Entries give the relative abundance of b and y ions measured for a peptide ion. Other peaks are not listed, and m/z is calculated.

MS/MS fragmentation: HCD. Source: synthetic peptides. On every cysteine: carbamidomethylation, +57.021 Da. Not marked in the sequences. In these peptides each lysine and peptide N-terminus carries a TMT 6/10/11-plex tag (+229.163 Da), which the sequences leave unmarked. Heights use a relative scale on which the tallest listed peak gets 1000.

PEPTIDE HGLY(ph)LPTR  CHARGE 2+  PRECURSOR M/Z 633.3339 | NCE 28
175.119  620 [y1]
276.167  90 [y2]
367.229  880 [b1]
373.219  300 [y3]
424.251  140 [b2]
486.303  130 [y4]
537.335  120 [b3]
546.278  150 [b7(2+)]
729.333  80 [y5]
780.364  170 [b4]
842.417  160 [y6]
893.448  450 [b5]
899.439  1000 [y7]
990.501  110 [b6]
1091.549  200 [b7]

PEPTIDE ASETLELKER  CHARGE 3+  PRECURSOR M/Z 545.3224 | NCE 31
175.119  821 [y1]
301.207  116 [b1]
304.162  42 [y2]
331.213  32 [y3(2+)]
387.755  863 [y4(2+)]
452.277  53 [y5(2+)]
508.819  42 [y6(2+)]
517.282  305 [b3]
559.343  411 [y7(2+)]
618.330  305 [b4]
661.419  32 [y3]
665.903  284 [b8(2+)]
667.380  211 [y9(2+)]
730.424  1000 [b9(2+)]
731.414  421 [b5]
774.503  42 [y4]
860.456  358 [b6]
973.540  21 [b7]
1016.630  21 [y6]

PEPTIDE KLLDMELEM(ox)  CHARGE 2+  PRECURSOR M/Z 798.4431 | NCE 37
166.053  160 [y1]
295.096  30 [y2]
408.180  10 [y3]
464.815  770 [b4(2+)]
530.335  190 [b5(2+)]
587.428  110 [b1]
594.857  1000 [b6(2+)]
651.399  310 [b7(2+)]
700.512  70 [b2]
715.920  230 [b8(2+)]
813.596  50 [b3]
928.623  260 [b4]
1059.664  80 [b5]
1188.706  220 [b6]
1301.790  40 [b7]
1430.833  20 [b8]

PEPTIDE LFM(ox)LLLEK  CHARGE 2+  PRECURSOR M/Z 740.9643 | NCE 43
343.254  1000 [b1]
376.276  650 [y1]
490.323  490 [b2]
505.318  350 [y2]
618.402  360 [y3]
637.358  90 [b3]
731.486  200 [y4]
750.442  60 [b4]
844.570  110 [y5]
863.526  30 [b5]
976.610  20 [b6]
1105.653  10 [b7]

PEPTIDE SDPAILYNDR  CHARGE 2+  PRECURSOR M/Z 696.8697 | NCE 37
175.119  540 [y1]
290.146  40 [y2]
317.202  130 [b1]
397.214  20 [y6(2+)]
404.189  40 [y3]
432.229  970 [b2]
529.282  50 [b3]
567.252  60 [y4]
600.319  330 [b4]
680.336  80 [y5]
713.403  330 [b5]
793.420  40 [y6]
826.487  160 [b6]
864.457  30 [y7]
961.510  1000 [y8]
989.551  30 [b7]
1076.537  30 [y9]
1218.620  50 [b9]

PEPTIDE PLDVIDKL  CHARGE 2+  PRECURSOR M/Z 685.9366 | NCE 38
132.102  10 [y1]
327.223  30 [b1]
440.307  200 [b2]
489.360  990 [y2]
555.334  1000 [b3]
604.387  220 [y3]
620.389  180 [b7(2+)]
654.402  290 [b4]
717.471  220 [y4]
767.486  130 [b5]
816.539  490 [y5]
882.513  500 [b6]
931.566  170 [y6]
1044.650  60 [y7]

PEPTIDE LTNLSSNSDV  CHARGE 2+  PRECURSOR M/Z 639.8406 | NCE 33
118.086  160 [y1]
233.113  250 [y2]
320.145  80 [y3]
343.254  130 [b1]
444.302  120 [b2]
558.345  870 [b3]
671.429  970 [b4]
758.461  1000 [b5]
845.493  430 [b6]
959.536  330 [b7]
1046.568  130 [b8]
1161.595  190 [b9]